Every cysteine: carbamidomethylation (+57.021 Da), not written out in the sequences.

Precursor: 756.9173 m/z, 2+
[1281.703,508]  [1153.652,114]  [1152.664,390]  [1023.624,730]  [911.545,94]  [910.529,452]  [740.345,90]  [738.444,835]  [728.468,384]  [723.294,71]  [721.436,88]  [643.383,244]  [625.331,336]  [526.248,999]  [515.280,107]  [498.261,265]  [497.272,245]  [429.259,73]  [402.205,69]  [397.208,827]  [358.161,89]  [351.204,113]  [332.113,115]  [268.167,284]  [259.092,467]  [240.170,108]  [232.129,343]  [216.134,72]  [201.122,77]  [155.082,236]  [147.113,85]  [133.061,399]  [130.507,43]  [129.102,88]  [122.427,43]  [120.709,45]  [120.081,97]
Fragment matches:
mz,ion
133.061,y1 +N
232.129,y2 +V
643.383,b6
910.529,b9 +IPG
1023.624,b10 +I
1152.664,b11 +E
1281.703,b12 +E
740.345,y7-NH3
738.444,b7-H2O
155.082,internal PG
201.122,internal LS
259.092,internal EE
268.167,internal IPG
358.161,internal EEV
397.208,internal PGIE
526.248,internal PGIEE
Hits: {"KLSVNTIPGIEEVN": "90%"}
PTMs: none
Calculated monoisotopic mass: 1511.8195 Da
Error: +0.3 ppm
Matched intensity: 72%
Neutral mass: 1511.820 Da
Peptide ends: one end was not made by the enzyme
Order not shown by the fragments: K1-T6, I7-G9

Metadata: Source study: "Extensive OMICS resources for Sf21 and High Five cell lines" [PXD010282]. Species listed for the study: Spodoptera frugiperda and Trichoplusia ni. Recorded for this sample: strain: High Five; material: cells; extract: tryptic peptides, high pH reversed-phase prefractionated; method: MaxQuant Andromeda peak list, HCD FTMS. The peptides result from digestion with trypsin. Processing: isotope clusters collapsed and converted to charge 1; other peaks left as measured.